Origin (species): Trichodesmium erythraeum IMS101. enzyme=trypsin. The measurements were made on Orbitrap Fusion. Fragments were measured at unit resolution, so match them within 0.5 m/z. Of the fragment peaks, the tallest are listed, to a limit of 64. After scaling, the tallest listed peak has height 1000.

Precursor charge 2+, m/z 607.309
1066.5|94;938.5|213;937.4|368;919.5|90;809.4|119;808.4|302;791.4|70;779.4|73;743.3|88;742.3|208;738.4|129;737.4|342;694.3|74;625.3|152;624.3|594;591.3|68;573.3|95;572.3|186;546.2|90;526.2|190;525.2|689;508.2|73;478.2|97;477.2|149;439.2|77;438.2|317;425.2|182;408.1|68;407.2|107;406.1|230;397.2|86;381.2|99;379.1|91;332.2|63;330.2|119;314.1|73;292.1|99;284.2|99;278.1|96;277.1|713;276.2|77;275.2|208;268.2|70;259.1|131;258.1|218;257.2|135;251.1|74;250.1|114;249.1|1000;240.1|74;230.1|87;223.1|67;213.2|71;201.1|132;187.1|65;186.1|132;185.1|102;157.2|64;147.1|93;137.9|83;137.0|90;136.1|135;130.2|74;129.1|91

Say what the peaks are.
- 147.1: y1 +K
- 275.2: y2 +Q
- 438.2: y3 +Y
- 525.2: y4 +S
- 624.3: y5 +V
- 737.4: y6 +I
- 808.4: y7 +A
- 937.4: y8 +E
- 1066.5: y9 +E
- 277.1: b2 +FE
- 406.1: b3 +E
- 477.2: b4 +A
- 129.1: y1-H2O
- 257.2: y2-H2O
- 258.1: y2-NH3
- 508.2: y4-NH3
- 791.4: y7-NH3
- 919.5: y8-H2O
- 572.3: b5-H2O
- 249.1: a2
- 136.1: Y immonium
- 439.2: y3 isotope
- 526.2: y4 isotope
- 625.3: y5 isotope
- 738.4: y6 isotope
- 809.4: y7 isotope
- 938.5: y8 isotope

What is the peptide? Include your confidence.
FEEAIVSYQK [firm]

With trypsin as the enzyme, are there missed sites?
Zero missed sites.

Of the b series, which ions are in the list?
b2, b3 and b4.

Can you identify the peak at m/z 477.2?
The peak at m/z 477.2 is the ion b4, which here means the first 4 residues (FEEA), charge 1+.

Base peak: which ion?
For m/z 249.1, the assignment is a2: the first 2 residues (FE), charge 1+, minus CO.